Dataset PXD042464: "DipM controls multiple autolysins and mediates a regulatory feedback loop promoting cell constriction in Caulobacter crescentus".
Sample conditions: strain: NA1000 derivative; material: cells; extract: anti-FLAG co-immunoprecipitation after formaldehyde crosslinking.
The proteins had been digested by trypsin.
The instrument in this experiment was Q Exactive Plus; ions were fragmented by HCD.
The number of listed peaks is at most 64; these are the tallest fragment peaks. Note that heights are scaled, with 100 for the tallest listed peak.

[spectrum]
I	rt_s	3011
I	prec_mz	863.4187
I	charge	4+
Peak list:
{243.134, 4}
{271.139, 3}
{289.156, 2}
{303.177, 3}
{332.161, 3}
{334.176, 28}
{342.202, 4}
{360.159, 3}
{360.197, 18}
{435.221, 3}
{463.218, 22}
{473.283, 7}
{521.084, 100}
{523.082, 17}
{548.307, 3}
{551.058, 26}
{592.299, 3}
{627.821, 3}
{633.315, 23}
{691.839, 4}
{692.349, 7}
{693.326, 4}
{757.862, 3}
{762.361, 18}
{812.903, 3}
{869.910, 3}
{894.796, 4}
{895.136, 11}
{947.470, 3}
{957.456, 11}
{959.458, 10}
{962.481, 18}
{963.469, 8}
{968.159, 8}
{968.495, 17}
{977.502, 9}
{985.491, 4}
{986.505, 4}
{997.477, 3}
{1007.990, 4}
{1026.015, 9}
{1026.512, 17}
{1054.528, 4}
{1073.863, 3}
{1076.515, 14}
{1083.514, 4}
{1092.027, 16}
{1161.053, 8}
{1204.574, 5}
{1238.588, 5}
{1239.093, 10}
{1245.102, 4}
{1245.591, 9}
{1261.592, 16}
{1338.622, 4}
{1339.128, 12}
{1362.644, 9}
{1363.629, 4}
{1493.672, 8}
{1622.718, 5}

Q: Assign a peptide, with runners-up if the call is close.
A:
1. SFVEIAQAEGVHPGGVHLEMTGQNVTEC[Carbamidomethyl]LGGAR	0.99

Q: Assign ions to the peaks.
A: 243.134 = int EI; 271.139 = int AQA; 303.177 = y3; 334.176 = b3; 342.202 = int VEI; 360.197 = y4; 435.221 = a4; 463.218 = b4; 473.283 = y5; 633.315 = y6; 762.361 = y7; 957.456 = b9-H2O; 962.481 = y9; 1076.515 = y10; 1083.514 = y21-NH3^2; 1092.027 = y21^2; 1204.574 = y11; 1238.588 = y24^2; 1239.093 = y24^2 M+1; 1245.102 = b24^2; 1261.592 = y12; 1338.622 = y26^2; 1339.128 = y26^2 M+1; 1362.644 = y13; 1493.672 = y14; 1622.718 = y15

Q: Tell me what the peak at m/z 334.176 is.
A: m/z 334.176 is due to b3, that is, the first 3 residues (SFV), charge 1+.

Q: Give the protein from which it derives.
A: Phospho-2-dehydro-3-deoxyheptonate aldolase (CCNA_02385, A0A0H3CBY3), residues 379 to 411.

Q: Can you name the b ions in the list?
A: b3, b4 and b24.